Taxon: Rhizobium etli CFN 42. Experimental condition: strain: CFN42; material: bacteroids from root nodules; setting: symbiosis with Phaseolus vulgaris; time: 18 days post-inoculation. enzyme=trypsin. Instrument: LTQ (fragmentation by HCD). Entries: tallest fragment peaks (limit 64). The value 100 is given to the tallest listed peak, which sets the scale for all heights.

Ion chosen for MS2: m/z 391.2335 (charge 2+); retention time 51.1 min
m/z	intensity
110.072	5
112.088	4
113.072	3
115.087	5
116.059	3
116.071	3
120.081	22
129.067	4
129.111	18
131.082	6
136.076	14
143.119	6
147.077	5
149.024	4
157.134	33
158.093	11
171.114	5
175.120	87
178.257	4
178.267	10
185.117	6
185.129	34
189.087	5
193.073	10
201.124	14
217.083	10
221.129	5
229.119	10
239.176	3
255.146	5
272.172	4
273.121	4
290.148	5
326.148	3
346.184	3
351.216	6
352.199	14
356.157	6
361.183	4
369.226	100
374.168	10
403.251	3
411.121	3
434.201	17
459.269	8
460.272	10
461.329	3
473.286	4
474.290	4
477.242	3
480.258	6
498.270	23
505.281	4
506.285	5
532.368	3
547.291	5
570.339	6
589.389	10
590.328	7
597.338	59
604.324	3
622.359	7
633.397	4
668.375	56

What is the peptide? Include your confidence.
IAVEPPR
Conf.: 0.99

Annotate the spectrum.
y1 (175.12) | y2 (272.17) | y3 (369.23) | y4 (498.27) | y5 (597.34) | y6 (668.38) | b2 (185.13) | y1-NH3 (158.09) | y2-NH3 (255.15) | y3-H2O (351.22) | y3-NH3 (352.20) | y4-H2O (480.26) | a2 (157.13) | int AV-CO (143.12) | int AV (171.11) | int VE-CO (201.12) | int VE (229.12) | imm(R-NH3) (112.09)